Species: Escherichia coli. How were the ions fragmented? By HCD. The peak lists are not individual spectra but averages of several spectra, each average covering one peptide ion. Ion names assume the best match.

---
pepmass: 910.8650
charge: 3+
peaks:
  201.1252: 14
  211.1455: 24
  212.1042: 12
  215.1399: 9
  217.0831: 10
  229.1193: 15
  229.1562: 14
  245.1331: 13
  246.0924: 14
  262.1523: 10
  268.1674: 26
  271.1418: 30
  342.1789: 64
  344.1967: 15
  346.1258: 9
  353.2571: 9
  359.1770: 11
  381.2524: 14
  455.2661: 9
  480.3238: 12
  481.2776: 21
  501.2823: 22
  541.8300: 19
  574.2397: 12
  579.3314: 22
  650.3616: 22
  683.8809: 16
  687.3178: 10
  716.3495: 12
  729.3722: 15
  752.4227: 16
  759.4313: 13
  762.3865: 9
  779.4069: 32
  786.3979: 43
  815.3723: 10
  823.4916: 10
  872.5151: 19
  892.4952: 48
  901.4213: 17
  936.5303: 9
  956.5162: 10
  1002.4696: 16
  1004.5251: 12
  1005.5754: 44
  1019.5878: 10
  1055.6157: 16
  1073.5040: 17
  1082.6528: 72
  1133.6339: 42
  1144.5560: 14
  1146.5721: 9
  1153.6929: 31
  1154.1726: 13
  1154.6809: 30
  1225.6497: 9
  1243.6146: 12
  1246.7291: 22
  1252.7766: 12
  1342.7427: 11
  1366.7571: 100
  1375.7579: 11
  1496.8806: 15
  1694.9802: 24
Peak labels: 759.4313 y7, 872.5151 y8, 1082.6528 y10, 541.8300 y10++, 1153.6929 y11, 1496.8806 y14, 1694.9802 y16, 1019.5878 y19++, 1154.1726 y22++, 481.2776 b5, 201.1252 y2-NH3, 268.1674 int(PLG), 344.1967 int(TNK), 381.2524 int(LPLG), 480.3238 int(PLGLV), 1154.6809 y22++ M+1
Potential peptides: {"[+43.0058]-GLPLGLVTNKPTPFVAPLLEALDIAK": "fairly confident, 90%"}
Modified residues: carbamylation on the N-terminus
Elemental formula: C128H212N30O35
Share of listed intensity explained: 27%
Bond coverage: 9 of 25
Protein match: Phosphoglycolate phosphatase (gph, P32662)
Location: 127-152
Residues the ladder does not order: G1-L4, L6-V7, T8-K10, P11-T12, P13-V15, P17-L18, E20-K26